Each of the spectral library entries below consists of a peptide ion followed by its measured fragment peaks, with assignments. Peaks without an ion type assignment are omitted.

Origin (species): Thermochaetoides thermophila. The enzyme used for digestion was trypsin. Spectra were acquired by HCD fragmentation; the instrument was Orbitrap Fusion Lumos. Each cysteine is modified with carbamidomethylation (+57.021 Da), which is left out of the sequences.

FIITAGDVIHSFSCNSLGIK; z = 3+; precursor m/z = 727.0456
187.144 53 int. IT-28
197.128 35 int. IT-18
199.180 30 int. II-28
215.139 74 int. IT
225.098 17 int. HS
227.175 14 int. II
233.165 999 a2
244.092 33 int. AGD
251.150 26 int. IH
260.197 34 y2
261.160 475 b2
272.124 34 int. GDV
315.166 31 int. NSL
317.218 104 y3
343.161 39 int. AGDV
345.140 69 int. TAGD
374.244 36 b3
430.302 32 y4
457.283 15 b4-18
517.334 21 y5
616.298 35 y11-18^2
625.303 139 y11^2
631.378 25 y6
681.845 44 y12^2
731.379 48 y13^2
788.893 20 y14^2
791.407 26 y7
817.403 151 y15^2
844.413 27 y16-17^2
852.921 192 y16^2
878.438 97 y8
894.445 64 y17-18^2
903.445 450 y17^2
950.983 48 y18-18^2
951.481 64 y18-18^2 iso1
959.987 464 y18^2
1025.507 123 y9
1094.529 13 y10-18
1112.538 372 y10
1231.587 35 y11-18
1249.597 372 y11
1362.681 123 y12
1461.741 15 y13
1462.751 16 y13 iso1
1633.797 16 y15
Estimated probability: 99%

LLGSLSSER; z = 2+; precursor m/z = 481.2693
199.180 414 a2
201.123 11 int. SL
227.175 124 b2
240.134 20 int. LGS-18
258.145 13 int. LGS
284.197 21 b3
330.669 10 y6-18^2
353.219 15 b4-18
359.181 10 y7-18^2
371.229 11 b4
391.194 15 y3
424.727 11 y8^2
478.226 104 y4
591.309 72 y5
678.341 79 y6
717.352 51 y7-18
718.339 21 y7-17
735.362 999 y7
830.440 11 y8-18
848.446 154 y8
Estimated probability: 99%

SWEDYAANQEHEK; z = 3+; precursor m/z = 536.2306
207.113 60 y3^2
246.123 999 a2
258.144 141 y2-18
274.118 526 b2
276.155 81 y2
350.135 66 int. DYA
390.130 199 int. EDY-18
392.683 58 y6^2
408.140 132 int. EDY
413.214 157 y3
428.199 65 y7^2
463.720 124 y8^2
542.257 143 y4
545.251 227 y9^2
602.765 205 y10^2
658.280 247 y11-18^2
667.287 232 y11^2
670.315 116 y5
767.329 75 y6-17
784.359 455 y6
838.370 122 y7-17
855.396 695 y7
909.404 85 y8-17
926.435 388 y8
1089.499 60 y9
Estimated probability: 99%

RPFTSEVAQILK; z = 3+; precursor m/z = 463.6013
189.087 45 int. TS
199.071 86 int. SE-18
199.180 23 int. IL-28
200.103 245 int. AQ
214.155 27 int. QI-28
217.082 87 int. SE
217.133 24 int. PF-28
227.175 19 int. IL
237.135 17 b2-17
242.150 27 int. QI
242.186 27 y2-18
242.637 19 b4-18^2
245.128 14 int. PF
254.161 210 b2
260.197 226 y2
278.179 14 y5-17^2
286.153 42 b5-18^2
286.692 27 y5^2
299.171 156 int. VAQ
313.187 212 int. AQI
316.150 17 int. SEV
336.226 29 y6^2
350.674 33 b6-18^2
355.232 20 int. QIL
359.680 21 b6^2
373.235 32 a3
373.281 187 y3
383.219 47 b3-18
401.230 211 b3
409.213 24 b7^2
412.255 63 int. VAQI
426.271 44 int. AQIL
428.214 23 int. EVAQ
444.733 18 b8^2
474.282 72 a4
483.329 50 y4-18
484.266 198 b4-18
484.313 113 y4-17
501.339 159 y4
502.277 225 b4
555.350 22 y5-17
561.314 70 a5
571.298 298 b5-18
572.376 810 y5
589.309 256 b5
654.419 13 y6-17
671.444 457 y6
690.356 239 a6
700.340 72 b6-18
718.351 999 b6
782.476 68 y7-18
789.424 44 a7
799.411 17 b7-18
800.487 130 y7
817.419 142 b7
869.508 28 y8-18
887.518 75 y8
888.454 30 b8
1016.514 76 b9
1129.597 13 b10
Estimated probability: 99%

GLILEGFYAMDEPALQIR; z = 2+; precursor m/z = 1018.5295
199.180 47 int. LI-28
227.175 84 int. LI
243.133 85 int. LE
284.196 522 b3
288.202 85 y2
300.155 131 int. LEG
334.141 34 int. EGF
368.159 44 int. GFY
397.281 87 b4
410.239 46 int. PALQ
413.238 134 int. ILEG
416.261 98 y3
447.224 32 int. LEGF
600.380 50 y5
680.406 36 y6-17
697.434 823 y6
730.414 52 b7
808.468 55 y7-18
826.477 676 y7
941.503 461 y8
1072.544 697 y9
1143.581 962 y10
1306.644 958 y11
1453.711 317 y12
1510.734 999 y13
1621.763 40 y14-18
1639.774 483 y14
1752.863 161 y15
Estimated probability: 99%

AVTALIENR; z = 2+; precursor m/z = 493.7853
254.150 123 b3-18
272.160 182 b3
286.177 86 int. TAL
289.162 150 y2
322.692 36 y5^2
325.187 169 b4-18
343.199 67 b4
418.205 286 y3
438.272 28 b5-18
456.281 59 b5
531.289 623 y4
644.372 648 y5
715.410 396 y6
816.456 999 y7
Estimated probability: 99%